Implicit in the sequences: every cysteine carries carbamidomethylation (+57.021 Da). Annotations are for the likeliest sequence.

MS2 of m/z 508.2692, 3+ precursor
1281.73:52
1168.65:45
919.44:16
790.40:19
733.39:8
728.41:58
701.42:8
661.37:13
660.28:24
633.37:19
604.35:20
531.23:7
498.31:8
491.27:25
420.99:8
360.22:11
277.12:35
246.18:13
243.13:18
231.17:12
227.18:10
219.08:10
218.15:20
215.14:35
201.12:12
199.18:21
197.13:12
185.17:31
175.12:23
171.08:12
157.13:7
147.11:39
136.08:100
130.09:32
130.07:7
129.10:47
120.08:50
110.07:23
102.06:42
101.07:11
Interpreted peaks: 147.11 (y_1 +K); 246.18 (y_2 +V); 360.22 (y_3 +N); 491.27 (y_4 +M); 604.35 (y_5 +L); 733.39 (y_6 +E); 227.18 (b_2 +LL); 498.31 (b_4 +RD); 661.37 (b_5 +Y); 790.40 (b_6 +Q[Deamidated]); 919.44 (b_7 +E); 129.10 (y_1-H2O); 130.09 (y_1-NH3); 199.18 (a_2); 633.37 (a_5); 102.06 (imm E); 136.08 (imm Y)
Call: LLRDYQ[Deamidated]ELMNVK
ID confidence: confident, 99%
Also possible: -
Mods: deamidation on Q6
Calculated mass: 1521.7861 Da
Error: -0.2 ppm
Bond coverage: 9 of 11
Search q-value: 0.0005

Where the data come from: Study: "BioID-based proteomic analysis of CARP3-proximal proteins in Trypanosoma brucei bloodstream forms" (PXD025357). The sample analysed here came from Trypanosoma brucei. Conditions of this sample: material: cells; time: bloodstream form. Cleaved with trypsin. The measurements were made on Q Exactive. Fragment peaks have been charge-reduced to 1+ wherever their charge could be determined.